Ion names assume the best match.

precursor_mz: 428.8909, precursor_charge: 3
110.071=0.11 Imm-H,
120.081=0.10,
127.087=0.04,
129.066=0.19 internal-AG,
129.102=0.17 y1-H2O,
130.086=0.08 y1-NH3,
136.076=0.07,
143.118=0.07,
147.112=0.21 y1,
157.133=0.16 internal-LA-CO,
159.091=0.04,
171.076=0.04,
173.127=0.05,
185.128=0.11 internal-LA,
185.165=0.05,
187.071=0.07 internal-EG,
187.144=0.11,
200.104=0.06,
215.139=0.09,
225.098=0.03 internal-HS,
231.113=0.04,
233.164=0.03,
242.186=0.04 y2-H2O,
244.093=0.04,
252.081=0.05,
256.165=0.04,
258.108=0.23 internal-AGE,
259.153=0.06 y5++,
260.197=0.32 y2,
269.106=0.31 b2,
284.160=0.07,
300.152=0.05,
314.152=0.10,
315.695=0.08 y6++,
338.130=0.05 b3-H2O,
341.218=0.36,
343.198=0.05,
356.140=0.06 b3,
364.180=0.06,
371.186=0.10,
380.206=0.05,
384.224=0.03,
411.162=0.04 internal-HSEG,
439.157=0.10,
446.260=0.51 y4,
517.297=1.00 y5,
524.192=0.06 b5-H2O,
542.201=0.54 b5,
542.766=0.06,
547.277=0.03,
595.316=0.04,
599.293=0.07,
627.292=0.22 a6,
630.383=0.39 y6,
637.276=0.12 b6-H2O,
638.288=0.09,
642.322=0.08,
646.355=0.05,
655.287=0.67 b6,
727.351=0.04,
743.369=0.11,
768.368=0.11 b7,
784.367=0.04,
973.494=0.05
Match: MHSEGILAGELK
Certainty: firm
Competing matches: -
Molecular formula: C55H93N15O18S | Calculated mass: 1283.6544 Da | Precursor mass error: -2.7 ppm | Intensity explained: 70% | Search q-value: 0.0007 | Neutral mass: 1283.651 Da | Order not fixed by the main ion series: M1-H2, E4-G5, G9-E10

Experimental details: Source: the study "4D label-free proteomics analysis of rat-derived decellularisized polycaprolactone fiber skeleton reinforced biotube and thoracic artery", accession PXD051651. The sample derives from Rattus norvegicus. Sample conditions: material: decellularized polycaprolactone fiber reinforced biotube. Enzymatic digestion was performed using trypsin. Setup: Orbitrap Fusion, HCD.